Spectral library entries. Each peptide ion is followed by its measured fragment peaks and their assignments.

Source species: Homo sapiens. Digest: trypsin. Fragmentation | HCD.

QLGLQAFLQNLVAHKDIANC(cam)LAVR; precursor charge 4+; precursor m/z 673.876
• [101.072, 464] "a(1)"
• [110.072, 260] "imm H"
• [120.081, 999] "imm F"
• [136.076, 264]
• [143.118, 240]
• [197.129, 392]
• [214.155, 324] "a(2)"
• [215.140, 426]
• [225.123, 184] "b(2)-NH3"
• [242.150, 330] "b(2)"
• [282.186, 395]
• [286.175, 366]
• [299.171, 203] "b(3)"
• [367.235, 284]
• [593.340, 223] "b(6)-H2O"
• [594.328, 236] "b(6)-NH3"
• [618.337, 184] "y(5)"
• [653.353, 211]
• [654.846, 235]
• [669.369, 225] "prec-H2O++++"
• [669.618, 225] "prec-NH3++++"
• [670.121, 255]
• [684.367, 420] "y(12)++"
• [711.388, 221]
• [718.394, 267] "y(19)+++"
• [733.898, 453] "y(13)++"
• [740.406, 301] "b(7)-H2O"
• [755.070, 195]
• [755.409, 330]
• [768.407, 183]
• [790.447, 183] "y(14)++"
• [800.339, 230]
• [803.421, 212] "y(7)"
• [847.463, 473] "y(15)++"
• [902.976, 228] "y(16)-NH3++"
• [911.495, 396] "y(16)++"
• [968.035, 268] "y(17)++"
• [968.538, 352] "y(17)++ iso1"
• [1031.526, 262] "y(9)"
• [1041.566, 201] "y(18)++"
Certainty: 99%

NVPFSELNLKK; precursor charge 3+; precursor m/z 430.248
• [98.025, 21]
• [98.985, 142]
• [120.081, 383] "imm F"
• [127.087, 178]
• [129.103, 287] "y(1)-H2O"
• [130.087, 79] "y(1)-NH3"
• [136.076, 17]
• [141.103, 230]
• [147.113, 135] "y(1)"
• [169.098, 222]
• [186.124, 999] "a(2)"
• [208.954, 60]
• [214.119, 156] "b(2)"
• [217.081, 19] "internal SE"
• [217.134, 412] "internal PF-CO"
• [226.156, 58]
• [228.134, 37] "internal LN"
• [233.165, 364]
• [244.166, 380]
• [245.130, 155] "internal PF"
• [261.161, 142]
• [275.208, 75] "y(2)"
• [330.164, 21] "internal SEL"
• [332.161, 37] "internal PFS"
• [359.210, 68] "y(9)+++"
• [416.251, 25] "y(7)++"
• [444.207, 23] "internal SELN"
• [461.205, 47] "internal PFSE"
• [489.788, 80] "y(8)++"
• [501.304, 102]
• [502.337, 45] "y(4)"
• [529.306, 60] "y(9)-H2O++"
• [538.315, 241] "y(9)++"
• [600.372, 258]
• [615.419, 73] "y(5)"
• [671.313, 20]
• [744.458, 41] "y(6)"
• [747.448, 98]
• [831.495, 331] "y(7)"
• [978.563, 141] "y(8)"
Certainty: 99%

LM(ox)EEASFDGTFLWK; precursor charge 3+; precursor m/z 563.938
• [120.082, 999] "imm F"
• [129.103, 59] "y(1)-H2O"
• [130.087, 77] "y(1)-NH3"
• [147.114, 137] "y(1)"
• [159.093, 84] "imm W"
• [171.078, 86]
• [173.093, 47]
• [180.103, 131]
• [183.150, 54]
• [207.114, 87] "internal SF-CO"
• [229.120, 80]
• [235.109, 65] "internal SF"
• [254.152, 48]
• [261.128, 109] "b(2)"
• [263.104, 118] "internal FD"
• [277.087, 71] "internal M(ox)E"
• [282.147, 48]
• [288.138, 54]
• [330.138, 57]
• [333.194, 293] "y(2)"
• [390.172, 73] "b(3)"
• [403.163, 60]
• [406.129, 77] "internal M(ox)EE"
• [446.279, 118] "y(3)"
• [477.165, 62] "internal M(ox)EEA"
• [519.216, 105] "b(4)"
• [574.315, 218]
• [590.252, 82] "b(5)"
• [593.349, 165] "y(4)"
• [613.289, 55] "b(6)-CH4SO"
• [659.275, 115] "b(6)-H2O"
• [677.284, 70] "b(6)"
• [694.396, 57] "y(5)"
• [733.407, 48] "y(6)-H2O"
• [751.419, 244] "y(6)"
• [848.434, 94] "y(7)-H2O"
• [866.446, 257] "y(7)"
• [937.482, 60]
• [956.586, 73]
• [1147.619, 55]
Certainty: 99%